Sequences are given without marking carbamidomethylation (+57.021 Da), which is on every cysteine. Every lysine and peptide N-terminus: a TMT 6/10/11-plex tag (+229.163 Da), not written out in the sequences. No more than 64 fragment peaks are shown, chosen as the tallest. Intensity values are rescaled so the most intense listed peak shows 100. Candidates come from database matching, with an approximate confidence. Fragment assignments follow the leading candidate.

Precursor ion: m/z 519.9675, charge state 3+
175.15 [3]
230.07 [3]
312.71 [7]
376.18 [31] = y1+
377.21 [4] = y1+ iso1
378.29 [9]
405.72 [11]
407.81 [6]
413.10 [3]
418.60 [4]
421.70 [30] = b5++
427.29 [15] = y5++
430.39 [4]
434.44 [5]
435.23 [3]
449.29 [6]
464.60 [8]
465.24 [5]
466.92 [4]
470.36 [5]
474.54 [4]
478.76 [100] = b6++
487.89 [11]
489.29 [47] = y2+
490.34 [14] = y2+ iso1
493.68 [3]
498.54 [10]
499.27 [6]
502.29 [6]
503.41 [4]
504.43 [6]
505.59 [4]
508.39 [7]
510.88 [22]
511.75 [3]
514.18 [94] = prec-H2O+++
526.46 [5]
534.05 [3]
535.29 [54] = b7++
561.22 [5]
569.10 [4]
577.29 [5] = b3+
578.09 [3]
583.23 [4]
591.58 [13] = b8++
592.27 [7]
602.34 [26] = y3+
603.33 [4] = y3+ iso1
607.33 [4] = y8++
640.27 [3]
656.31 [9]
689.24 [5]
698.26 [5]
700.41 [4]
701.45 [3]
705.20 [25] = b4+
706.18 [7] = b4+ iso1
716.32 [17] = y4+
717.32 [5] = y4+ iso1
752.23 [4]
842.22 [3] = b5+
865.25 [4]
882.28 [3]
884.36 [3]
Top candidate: DTMQHNLIK
Estimated probability: 0.99
Other possibilities: n/a
Explained intensity: 67% | Protein: Breast cancer type 1 susceptibility protein (BRCA1, P38398) | Position in protein: 1398-1406 | Protein's organism: Homo sapiens | Order not fixed by the main ion series: T2-M3

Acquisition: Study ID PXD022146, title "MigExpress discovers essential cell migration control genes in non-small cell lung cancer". This sample is of Homo sapiens origin. Proteomes of 54 non-small cell lung cancer cell lines, classed by measured migration speed, were profiled to find genes whose expression differs between fast- and slow-migrating cells. Cell lines were multiplexed with TMT10plex together with a pooled reference, and each plex was fractionated before LC-MS. Sample details: material: cultured cells (cell lysate); medium: RPMI with 10% FBS. Enzymatic digestion was performed using trypsin. Fragmentation: CID; instrument: Orbitrap Fusion Lumos. Low-resolution MS/MS; allow 0.5 m/z on fragment masses.